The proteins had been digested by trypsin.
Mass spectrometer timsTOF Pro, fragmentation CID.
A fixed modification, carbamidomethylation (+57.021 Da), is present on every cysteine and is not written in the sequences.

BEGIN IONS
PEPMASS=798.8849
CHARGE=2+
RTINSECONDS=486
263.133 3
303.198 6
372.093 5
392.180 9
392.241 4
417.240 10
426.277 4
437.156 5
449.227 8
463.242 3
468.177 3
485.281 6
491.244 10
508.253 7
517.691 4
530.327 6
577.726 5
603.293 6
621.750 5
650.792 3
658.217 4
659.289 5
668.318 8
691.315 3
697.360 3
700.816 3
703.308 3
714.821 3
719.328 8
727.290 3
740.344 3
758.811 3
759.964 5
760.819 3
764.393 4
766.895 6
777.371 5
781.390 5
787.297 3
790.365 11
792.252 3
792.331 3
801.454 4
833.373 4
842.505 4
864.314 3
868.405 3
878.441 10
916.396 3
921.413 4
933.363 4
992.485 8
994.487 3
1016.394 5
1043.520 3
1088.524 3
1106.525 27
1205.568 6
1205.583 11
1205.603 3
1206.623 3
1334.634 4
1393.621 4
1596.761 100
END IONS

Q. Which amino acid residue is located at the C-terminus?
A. It is lysine (K).

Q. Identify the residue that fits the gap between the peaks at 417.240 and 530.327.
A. The residue matching the gap of 113.087 is leucine or isoleucine (L/I), residue mass 113.084.

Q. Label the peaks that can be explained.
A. 303.198 -> y3 +VGK, 417.240 -> y4 +N, 530.327 -> y5 +L, 764.393 -> y7 +SM[+15.9949], 878.441 -> y8 +N, 992.485 -> y9 +N, 1106.525 -> y10 +N, 1205.603 -> y11 +V, 603.293 -> y11++, 1334.634 -> y12 +E, 392.180 -> b3 +YVE, 491.244 -> b4 +V, 719.328 -> b6 +NN, 833.373 -> b7 +N, 1393.621 -> b12, 1088.524 -> y10-H2O, 790.365 -> p-NH3++, 1596.761 -> p

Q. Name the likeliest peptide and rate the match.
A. YVEVNNNSM[+15.9949]LNVGK (prob. 99%)